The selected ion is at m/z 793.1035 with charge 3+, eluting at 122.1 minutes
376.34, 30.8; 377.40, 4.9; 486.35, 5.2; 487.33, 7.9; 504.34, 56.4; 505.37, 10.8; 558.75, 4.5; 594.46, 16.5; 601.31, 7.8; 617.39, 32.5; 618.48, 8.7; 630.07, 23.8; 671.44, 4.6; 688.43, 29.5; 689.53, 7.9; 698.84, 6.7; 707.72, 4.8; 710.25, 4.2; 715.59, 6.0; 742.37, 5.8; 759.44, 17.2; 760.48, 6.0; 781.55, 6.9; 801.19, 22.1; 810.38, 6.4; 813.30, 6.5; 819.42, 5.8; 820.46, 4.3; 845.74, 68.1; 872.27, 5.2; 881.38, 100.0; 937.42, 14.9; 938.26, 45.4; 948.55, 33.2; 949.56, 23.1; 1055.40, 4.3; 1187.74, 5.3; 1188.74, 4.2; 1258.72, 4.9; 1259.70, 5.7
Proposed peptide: [+229.1629]-NTGVFAEPAAAC[+57.0215]SLAALQK[+229.1629]
Reliability: 99%
Chemical formula: C99[13C]8H175N25[15N]2O31S; Mass error: +0.4 ppm; Cleavages seen: 12 of 18; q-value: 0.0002; Protein match: Threonine synthase (PAPYR_2661, A0ABQ8UNS8); Species: Paratrimastix pyriformis
Fragment matches: y1 (376.34); y1 isotope (377.40); y2-H2O (486.35); y2-NH3 (487.33); y2 (504.34); y2 isotope (505.37); b9++ (558.75); b10++ (594.46); b4 (601.31); y3 (617.39); y3 isotope (618.48); b11++ (630.07); y4-NH3 (671.44); y4 (688.43); y4 isotope (689.53); y12++ (715.59); y5-NH3 (742.37); y5 (759.44); y5 isotope (760.48); b14-H2O++ (801.19); b6 (819.42); b15++ (845.74); b16++ (881.38); b17++ (937.42); y16++ (938.26); b7 (948.55); b7 isotope (949.56); b10 (1187.74); b10 isotope (1188.74); b11 (1258.72)

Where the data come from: The sample was sourced from Paratrimastix pyriformis. Conditions of this sample: material: cells; tmt channels: differential centrifugation subcellular fractions (LOPIT). Peptides were generated by digestion with trypsin. Instrument: Orbitrap Fusion, CID. Expect fragment mass errors of up to 0.5 m/z.